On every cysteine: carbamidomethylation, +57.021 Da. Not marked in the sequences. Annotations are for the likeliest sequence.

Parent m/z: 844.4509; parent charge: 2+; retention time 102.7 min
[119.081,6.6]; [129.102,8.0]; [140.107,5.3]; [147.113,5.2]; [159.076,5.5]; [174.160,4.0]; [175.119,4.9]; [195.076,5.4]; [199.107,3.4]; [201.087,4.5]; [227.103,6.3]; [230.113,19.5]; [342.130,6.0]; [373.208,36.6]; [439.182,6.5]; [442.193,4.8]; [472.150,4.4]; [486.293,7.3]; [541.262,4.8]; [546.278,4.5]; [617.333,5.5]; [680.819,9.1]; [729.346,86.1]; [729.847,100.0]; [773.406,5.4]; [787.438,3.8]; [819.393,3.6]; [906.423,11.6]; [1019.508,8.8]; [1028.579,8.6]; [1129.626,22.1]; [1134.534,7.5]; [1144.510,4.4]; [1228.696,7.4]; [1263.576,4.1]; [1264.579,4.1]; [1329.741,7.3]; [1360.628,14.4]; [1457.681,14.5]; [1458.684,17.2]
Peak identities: 147.113 is y_1 +K; 373.208 is y_3 +PE; 486.293 is y_4 +L; 617.333 is y_5 +M; 787.438 is y_7 +GI; 1028.579 is y_9 +K[Propionyl]G; 1129.626 is y_10 +T; 1228.696 is y_11 +V; 1329.741 is y_12 +T; 159.076 is b_2 +SA; 230.113 is b_3 +A; 129.102 is y_1-H2O; 442.193 is b_5-H2O; 541.262 is b_6-H2O
Candidates: {"SAAETVTK[Propionyl]GGIMLPEK": "high"}
PTMs: propionylation on K8
Elemental formula: C73H126N18O25S
Calculated monoisotopic mass: 1686.8862 Da
Precursor mass error: +0.6 ppm
Intensity explained: 29%
Cleavages seen: 11 of 15
Species: Homo sapiens
Residues the ladder does not order: S1-A2, K8-G9, G10-I11, P14-E15

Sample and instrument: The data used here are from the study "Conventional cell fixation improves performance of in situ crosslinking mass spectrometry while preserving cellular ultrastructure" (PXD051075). Organisms in this study: Escherichia coli and Homo sapiens. Recorded for this sample: strain: A549; material: cells; treatment: 4% formaldehyde fixation; dose: 1 mM labeling reagent; time: 30 min labeling; medium: Ham's F-12K with 10% FBS. The protease here was trypsin. Setup: Orbitrap Eclipse, HCD.